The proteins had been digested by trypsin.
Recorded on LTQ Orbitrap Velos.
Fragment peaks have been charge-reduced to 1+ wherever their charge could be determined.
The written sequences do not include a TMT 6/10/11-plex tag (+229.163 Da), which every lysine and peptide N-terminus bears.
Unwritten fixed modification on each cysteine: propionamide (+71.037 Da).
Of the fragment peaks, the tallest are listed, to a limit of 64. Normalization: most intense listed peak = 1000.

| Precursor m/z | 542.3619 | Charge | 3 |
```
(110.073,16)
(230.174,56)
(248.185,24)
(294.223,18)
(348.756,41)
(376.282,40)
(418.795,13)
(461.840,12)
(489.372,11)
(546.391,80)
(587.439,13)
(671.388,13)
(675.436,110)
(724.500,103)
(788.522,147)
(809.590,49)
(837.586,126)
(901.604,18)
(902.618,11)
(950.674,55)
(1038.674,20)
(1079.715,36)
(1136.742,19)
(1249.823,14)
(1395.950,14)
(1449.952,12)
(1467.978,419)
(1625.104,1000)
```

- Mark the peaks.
  376.282,y1
489.372,y2
546.391,y3
675.436,y4
788.522,y5
901.604,y6
1038.674,y7
587.439,b1
294.223,b1²⁺
724.500,b2
837.586,b3
950.674,b4
1079.715,b5
1136.742,b6
1249.823,b7
809.590,a3
1625.104,parent
110.073,imm H
230.174,cleaved tag

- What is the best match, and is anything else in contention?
  KHIIEGLK - 0.99